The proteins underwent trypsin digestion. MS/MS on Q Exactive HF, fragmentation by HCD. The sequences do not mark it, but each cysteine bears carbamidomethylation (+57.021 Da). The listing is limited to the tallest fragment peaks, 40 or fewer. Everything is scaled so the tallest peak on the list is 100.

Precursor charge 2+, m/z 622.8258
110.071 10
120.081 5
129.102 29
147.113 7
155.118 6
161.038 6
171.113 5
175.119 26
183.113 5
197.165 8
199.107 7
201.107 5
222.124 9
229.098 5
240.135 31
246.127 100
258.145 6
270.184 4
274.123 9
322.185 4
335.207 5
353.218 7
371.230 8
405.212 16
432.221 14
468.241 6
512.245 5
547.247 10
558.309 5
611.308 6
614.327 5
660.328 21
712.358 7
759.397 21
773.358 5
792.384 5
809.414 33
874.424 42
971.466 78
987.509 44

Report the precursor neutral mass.
1243.637 Da [(m/z − 1.00728) × 2].

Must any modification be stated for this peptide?
No, none.

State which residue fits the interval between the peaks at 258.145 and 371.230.
The distance between the peaks is 113.085, which fits the residue mass of leucine or isoleucine (L/I), 113.084.

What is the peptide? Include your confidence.
EKLDVLDQER
Estimated confidence: 99%

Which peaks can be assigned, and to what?
y(1) at 175.12, y(3) at 432.22, y(4) at 547.25, y(5) at 660.33, y(6) at 759.40, y(7) at 874.42, y(8) at 987.51, y(9)++ at 558.31, b(2) at 258.15, b(3) at 371.23, b(2)-H2O at 240.14, b(3)-H2O at 353.22, b(4)-H2O at 468.24

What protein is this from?
Spectrin alpha chain, non-erythrocytic 1 (SPTAN1, A0A3Q1N827), residues 1418 to 1427.

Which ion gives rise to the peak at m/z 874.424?
The signal at m/z 874.424 corresponds to y(7), namely the last 7 residues (DVLDQER), charge 1+.

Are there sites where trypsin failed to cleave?
Cleavage did not occur after K2; the total is 1.